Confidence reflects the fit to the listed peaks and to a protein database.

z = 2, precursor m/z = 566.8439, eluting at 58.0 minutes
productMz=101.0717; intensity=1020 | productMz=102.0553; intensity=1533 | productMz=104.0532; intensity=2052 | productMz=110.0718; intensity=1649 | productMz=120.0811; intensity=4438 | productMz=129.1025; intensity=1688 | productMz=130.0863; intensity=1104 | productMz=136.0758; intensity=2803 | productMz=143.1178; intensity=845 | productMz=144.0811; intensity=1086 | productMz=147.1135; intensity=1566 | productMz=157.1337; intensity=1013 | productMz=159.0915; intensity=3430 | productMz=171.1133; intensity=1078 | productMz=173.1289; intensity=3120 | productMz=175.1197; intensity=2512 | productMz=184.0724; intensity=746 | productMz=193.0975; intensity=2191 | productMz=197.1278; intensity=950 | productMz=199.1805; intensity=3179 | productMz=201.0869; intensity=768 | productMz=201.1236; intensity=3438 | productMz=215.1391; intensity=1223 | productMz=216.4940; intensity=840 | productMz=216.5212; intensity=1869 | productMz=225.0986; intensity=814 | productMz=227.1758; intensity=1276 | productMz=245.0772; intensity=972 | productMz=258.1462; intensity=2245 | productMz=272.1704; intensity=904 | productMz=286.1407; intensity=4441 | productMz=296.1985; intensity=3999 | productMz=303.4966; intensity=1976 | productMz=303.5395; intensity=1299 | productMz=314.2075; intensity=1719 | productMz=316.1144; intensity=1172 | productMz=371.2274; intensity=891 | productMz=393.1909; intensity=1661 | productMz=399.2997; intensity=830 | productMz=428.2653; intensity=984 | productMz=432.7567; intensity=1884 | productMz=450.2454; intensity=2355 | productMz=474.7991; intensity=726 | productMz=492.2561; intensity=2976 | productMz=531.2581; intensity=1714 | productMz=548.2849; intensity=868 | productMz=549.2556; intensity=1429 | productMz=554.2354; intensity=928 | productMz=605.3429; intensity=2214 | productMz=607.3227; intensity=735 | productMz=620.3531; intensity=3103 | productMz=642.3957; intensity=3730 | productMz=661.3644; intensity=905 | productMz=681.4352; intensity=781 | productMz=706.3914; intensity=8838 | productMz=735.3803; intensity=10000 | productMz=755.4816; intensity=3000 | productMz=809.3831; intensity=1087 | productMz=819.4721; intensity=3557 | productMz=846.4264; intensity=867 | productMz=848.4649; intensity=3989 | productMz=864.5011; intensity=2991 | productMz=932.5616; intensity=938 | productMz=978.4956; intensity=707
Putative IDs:
* ISIITLVAM(+15.99)R | 99%
Mods: oxidation on M9
Molecular formula: C50H93N13O14S
Mass error: +4.1 ppm
Intensity explained: 33%
Bonds covered: 7 of 9
Observed mass: 1131.673 Da
Fragment assignments: y6 706.3914, b3-H2O 296.1985, y6-CH4SO 642.3957, y7 819.4721, b2 201.1236, a2 173.1289, y7-CH4SO 755.4816, y4 492.2561, y1 175.1197, y5 605.3429, imm. M 104.0532, b3 314.2075, y3 393.1909, y8 932.5616

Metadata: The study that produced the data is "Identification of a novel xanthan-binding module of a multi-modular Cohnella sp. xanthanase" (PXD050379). Source organism: Cohnella sp. Recorded for this sample: strain: 56 VKM B-36720; genome: JAZDQE000000000; material: culture supernatant (secretome); extract: in-gel tryptic digest. Proteins were subjected to digestion with trypsin. Recorded with HCD fragmentation (instrument: Q Exactive HF).